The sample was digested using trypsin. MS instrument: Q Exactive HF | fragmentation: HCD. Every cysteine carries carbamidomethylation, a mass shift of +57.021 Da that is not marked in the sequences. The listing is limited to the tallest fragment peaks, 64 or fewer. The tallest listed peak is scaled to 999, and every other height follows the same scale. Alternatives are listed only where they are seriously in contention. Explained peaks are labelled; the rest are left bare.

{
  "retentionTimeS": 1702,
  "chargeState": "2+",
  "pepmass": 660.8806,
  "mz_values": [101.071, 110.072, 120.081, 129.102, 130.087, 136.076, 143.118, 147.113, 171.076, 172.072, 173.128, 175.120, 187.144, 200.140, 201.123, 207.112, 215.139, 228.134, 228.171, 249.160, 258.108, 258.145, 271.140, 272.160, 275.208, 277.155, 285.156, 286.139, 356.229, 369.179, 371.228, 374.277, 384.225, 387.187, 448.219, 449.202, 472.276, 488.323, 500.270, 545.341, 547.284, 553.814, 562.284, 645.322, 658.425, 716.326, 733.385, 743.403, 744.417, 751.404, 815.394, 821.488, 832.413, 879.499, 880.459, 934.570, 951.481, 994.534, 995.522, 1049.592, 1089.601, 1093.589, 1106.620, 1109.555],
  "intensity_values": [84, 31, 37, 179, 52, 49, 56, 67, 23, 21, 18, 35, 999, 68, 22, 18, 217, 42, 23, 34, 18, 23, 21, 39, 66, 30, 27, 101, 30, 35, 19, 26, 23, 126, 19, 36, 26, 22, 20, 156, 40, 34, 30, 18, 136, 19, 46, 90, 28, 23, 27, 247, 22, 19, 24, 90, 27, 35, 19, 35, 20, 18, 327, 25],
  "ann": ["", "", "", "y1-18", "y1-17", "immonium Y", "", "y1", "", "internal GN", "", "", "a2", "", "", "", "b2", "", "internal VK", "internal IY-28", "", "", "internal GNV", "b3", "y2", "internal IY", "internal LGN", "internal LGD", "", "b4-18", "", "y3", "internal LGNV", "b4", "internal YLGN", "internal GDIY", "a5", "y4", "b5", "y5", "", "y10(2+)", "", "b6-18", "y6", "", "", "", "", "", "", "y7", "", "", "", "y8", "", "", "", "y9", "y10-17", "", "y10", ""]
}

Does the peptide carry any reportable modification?
No, there is none to report.

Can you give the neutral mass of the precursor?
The m/z less the proton mass (1.00728), all multiplied by 2, is 1319.747 Da.

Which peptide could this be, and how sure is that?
{"TLGDIYLGNVKK": "firm"}